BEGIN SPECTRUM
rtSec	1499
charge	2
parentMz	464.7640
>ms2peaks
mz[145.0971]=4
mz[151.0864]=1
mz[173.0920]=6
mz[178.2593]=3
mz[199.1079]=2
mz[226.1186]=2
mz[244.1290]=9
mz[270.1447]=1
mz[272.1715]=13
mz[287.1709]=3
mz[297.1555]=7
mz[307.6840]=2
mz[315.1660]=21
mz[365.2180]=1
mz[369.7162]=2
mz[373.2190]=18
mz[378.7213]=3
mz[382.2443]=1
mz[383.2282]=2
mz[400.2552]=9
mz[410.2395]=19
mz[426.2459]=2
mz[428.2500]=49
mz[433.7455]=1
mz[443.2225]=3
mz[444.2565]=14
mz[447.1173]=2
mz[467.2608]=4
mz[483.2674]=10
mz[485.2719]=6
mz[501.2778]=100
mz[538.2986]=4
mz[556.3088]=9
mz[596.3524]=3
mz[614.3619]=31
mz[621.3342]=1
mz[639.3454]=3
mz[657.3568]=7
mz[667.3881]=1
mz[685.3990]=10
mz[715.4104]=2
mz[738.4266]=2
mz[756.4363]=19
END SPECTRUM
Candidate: TAAAIGATPR (confidence 99%)
Backbone bonds with an ion: 7 of 9
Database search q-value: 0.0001
From protein: Nuclear mitotic apparatus protein 1 (NUMA1, Q14980)
Precursor neutral mass: 927.513 Da
Peak identities:
145.10	a_2
173.09	b_2
199.11	int TP
226.12	b_3-18
244.13	b_3
270.14	int ATP
272.17	y_2
287.17	a_4
297.16	b_4-18
307.68	y_6^2+
315.17	b_4
369.72	y_8-18^2+
373.22	y_3
378.72	y_8^2+
400.26	a_5
410.24	b_5-18
426.25	y_4-18
428.25	b_5
444.26	y_4
467.26	b_6-18
483.27	y_5-18
485.27	b_6
501.28	y_5
538.30	b_7-18
556.31	b_7
596.35	y_6-18
614.36	y_6
639.35	b_8-18
657.36	b_8
667.39	y_7-18
685.40	y_7
738.43	y_8-18
756.44	y_8

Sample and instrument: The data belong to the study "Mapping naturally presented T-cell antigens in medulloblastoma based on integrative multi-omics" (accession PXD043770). The sample was taken from Homo sapiens. Experimental condition: material: brain tumor tissue; clinical group: medulloblastoma; extract: HLA class I immunoprecipitation (W6/32). There was no protease digestion in this experiment. Fragmentation: CID; instrument: Orbitrap Fusion Lumos.